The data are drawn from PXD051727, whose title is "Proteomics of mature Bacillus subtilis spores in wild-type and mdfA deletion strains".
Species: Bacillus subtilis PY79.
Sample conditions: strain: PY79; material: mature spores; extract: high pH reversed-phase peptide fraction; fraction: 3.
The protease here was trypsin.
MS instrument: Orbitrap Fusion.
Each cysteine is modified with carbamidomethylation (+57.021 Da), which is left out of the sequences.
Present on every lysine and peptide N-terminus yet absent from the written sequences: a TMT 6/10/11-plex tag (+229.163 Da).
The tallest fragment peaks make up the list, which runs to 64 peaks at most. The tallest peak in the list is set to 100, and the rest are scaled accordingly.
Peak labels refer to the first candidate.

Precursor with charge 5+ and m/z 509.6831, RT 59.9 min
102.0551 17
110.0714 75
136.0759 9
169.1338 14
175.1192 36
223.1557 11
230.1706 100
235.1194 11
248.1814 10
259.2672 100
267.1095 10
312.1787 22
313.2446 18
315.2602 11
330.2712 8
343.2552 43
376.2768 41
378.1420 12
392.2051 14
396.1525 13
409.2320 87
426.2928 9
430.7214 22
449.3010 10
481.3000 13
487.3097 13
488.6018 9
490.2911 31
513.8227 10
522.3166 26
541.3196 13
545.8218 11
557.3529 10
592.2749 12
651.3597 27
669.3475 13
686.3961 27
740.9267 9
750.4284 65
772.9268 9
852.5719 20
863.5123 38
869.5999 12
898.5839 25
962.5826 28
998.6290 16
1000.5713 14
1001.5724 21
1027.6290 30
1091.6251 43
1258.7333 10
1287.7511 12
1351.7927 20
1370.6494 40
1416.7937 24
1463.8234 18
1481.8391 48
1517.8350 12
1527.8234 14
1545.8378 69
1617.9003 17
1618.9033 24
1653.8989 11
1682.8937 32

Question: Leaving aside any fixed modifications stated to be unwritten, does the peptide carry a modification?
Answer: Yes, the peptide bears oxidation on M2.

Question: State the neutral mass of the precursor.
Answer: That works out to 2543.379 Da: (m/z − 1.00728) × 5.

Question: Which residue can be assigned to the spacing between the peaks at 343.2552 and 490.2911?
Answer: Difference 147.0359, in line with methionine (M) with oxidation (residue mass 147.0354).

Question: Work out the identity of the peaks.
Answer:
m/z 175.12: y1 +R
m/z 312.18: y2 +H
m/z 409.23: y3 +P
m/z 522.32: y4 +L
m/z 651.36: y5 +E
m/z 750.43: y6 +V
m/z 863.51: y7 +I
m/z 1000.57: y8 +H
m/z 343.26: b1 +L
m/z 490.29: b2 +M[Oxidation]
m/z 481.30: b4²⁺ +NK
m/z 545.82: b5²⁺ +E
m/z 772.93: b9²⁺
m/z 392.21: y3-NH3
m/z 426.29: b2-CH4SO
m/z 1527.82: b9-NH3
m/z 1617.90: b10-CH4SO
m/z 315.26: a1
m/z 378.14: internal EEH-H2O
m/z 396.15: internal EEH
m/z 592.27: internal PVEEH
m/z 102.06: immonium E
m/z 110.07: immonium H
m/z 230.17: cleaved tag
m/z 1618.90: b10-CH4SO 13C

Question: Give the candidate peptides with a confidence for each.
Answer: LM[Oxidation]NKEPVEEHIVELPHR, probability 90%

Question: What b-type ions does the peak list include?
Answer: b1, b2, b4, b5 and b9.